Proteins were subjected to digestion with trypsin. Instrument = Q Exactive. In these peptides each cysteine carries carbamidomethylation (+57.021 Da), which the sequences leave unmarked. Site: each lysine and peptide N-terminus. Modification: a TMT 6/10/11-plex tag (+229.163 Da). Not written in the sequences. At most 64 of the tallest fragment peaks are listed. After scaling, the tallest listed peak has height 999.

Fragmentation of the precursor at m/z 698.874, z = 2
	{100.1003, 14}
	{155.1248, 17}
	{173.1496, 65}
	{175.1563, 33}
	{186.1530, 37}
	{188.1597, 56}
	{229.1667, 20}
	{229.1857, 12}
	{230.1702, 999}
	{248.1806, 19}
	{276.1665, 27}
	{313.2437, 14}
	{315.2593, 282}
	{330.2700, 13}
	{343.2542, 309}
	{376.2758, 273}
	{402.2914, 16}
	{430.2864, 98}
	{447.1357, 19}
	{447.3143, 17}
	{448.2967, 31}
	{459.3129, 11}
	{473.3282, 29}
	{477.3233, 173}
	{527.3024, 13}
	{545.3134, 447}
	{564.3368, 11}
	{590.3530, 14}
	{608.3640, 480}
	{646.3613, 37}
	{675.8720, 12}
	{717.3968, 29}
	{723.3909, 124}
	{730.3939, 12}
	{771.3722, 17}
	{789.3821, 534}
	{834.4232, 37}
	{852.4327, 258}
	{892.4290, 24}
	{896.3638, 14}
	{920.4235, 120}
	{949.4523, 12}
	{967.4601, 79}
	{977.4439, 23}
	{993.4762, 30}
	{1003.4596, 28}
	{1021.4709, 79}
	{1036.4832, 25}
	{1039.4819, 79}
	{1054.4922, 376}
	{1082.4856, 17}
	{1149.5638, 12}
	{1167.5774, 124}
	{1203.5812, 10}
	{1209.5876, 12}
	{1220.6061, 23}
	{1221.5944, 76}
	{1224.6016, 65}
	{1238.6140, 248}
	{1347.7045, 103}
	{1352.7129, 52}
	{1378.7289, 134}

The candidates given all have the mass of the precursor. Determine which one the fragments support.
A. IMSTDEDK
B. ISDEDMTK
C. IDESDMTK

ISDEDMTK, choice B. The counts of b and y ions that match are 4 for A, 13 for B and 9 for C.

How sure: 99%
Ions assigned:
230.1702,tag ion
315.2593,a1
343.2542,b1
376.2758,y1
402.2914,a2
430.2864,b2
447.1357,internal SDED
459.3129,y2-H2O
477.3233,y2
527.3024,b3-H2O
545.3134,b3
590.3530,y3-H2O
608.3640,y3
723.3909,y4
771.3722,b5-H2O
789.3821,b5
834.4232,y5-H2O
852.4327,y5
892.4290,a6
920.4235,b6
949.4523,y6-H2O
967.4601,y6
993.4762,a7
1003.4596,b7-H2O
1021.4709,b7
1036.4832,y7-H2O
1054.4922,y7